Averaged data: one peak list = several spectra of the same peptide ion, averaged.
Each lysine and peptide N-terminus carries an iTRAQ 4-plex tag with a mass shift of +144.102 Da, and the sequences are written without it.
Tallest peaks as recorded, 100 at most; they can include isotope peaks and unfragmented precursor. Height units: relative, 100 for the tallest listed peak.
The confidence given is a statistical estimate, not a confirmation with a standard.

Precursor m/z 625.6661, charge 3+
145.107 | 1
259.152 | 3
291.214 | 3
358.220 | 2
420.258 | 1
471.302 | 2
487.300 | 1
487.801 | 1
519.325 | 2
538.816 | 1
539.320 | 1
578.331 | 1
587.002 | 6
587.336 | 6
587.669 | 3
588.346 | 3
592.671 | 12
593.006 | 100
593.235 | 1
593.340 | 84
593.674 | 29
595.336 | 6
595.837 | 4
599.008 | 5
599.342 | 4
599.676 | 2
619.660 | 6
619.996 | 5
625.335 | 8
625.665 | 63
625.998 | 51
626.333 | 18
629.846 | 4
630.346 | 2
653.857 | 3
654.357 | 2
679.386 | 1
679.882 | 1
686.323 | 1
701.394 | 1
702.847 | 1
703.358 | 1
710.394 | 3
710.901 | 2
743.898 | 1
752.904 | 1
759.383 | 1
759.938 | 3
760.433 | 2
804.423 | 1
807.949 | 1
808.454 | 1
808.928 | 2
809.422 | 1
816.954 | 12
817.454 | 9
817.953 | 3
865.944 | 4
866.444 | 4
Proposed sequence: NVLTEKTDS(ph)VEK
Probability: 98%
Modifications: phosphorylation on S9 | Bond coverage: 9 of 11
Fragment ions: precursor-H3PO4 3+ 593.01, precursor-H3PO4 3+ iso1 593.34, precursor 3+ 625.67, precursor 3+ iso1 626.00, precursor-H3PO4 3+ iso2 593.67, precursor 3+ iso2 626.33, b8 2+ 595.34, precursor-H2O 3+ 619.66, precursor-H2O 3+ iso1 620.00, b9-H3PO4 2+ 629.85, b8 2+ iso1 595.84, y10-H3PO4 2+ 710.39, y11-H3PO4 2+ 759.94, y1 291.21, b1 259.15, y9-H3PO4 2+ 653.86, y3 519.33, b2 358.22, y11-H3PO4 2+ iso1 760.43, y9-H3PO4 2+ iso1 654.36, y10-H3PO4 2+ iso1 710.90, b9-H3PO4 2+ iso1 630.35, y11 2+ 808.93, b3 471.30, b10-H3PO4 2+ 679.39, b6 2+ 487.30, y2 420.26, y9 2+ 702.85, y4 686.32, y9 2+ iso1 703.36, y10 2+ 759.38, b11-H3PO4 2+ 743.90, y7-H3PO4 2+ 538.82, b10-H3PO4 2+ iso1 679.88, b6 2+ iso1 487.80, y11 2+ iso1 809.42, whole tag 145.11, b5 701.39, y6-H3PO4 804.42, y7-H3PO4 2+ iso1 539.32

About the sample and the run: The material is from Plasmodium falciparum. Fragmentation: HCD.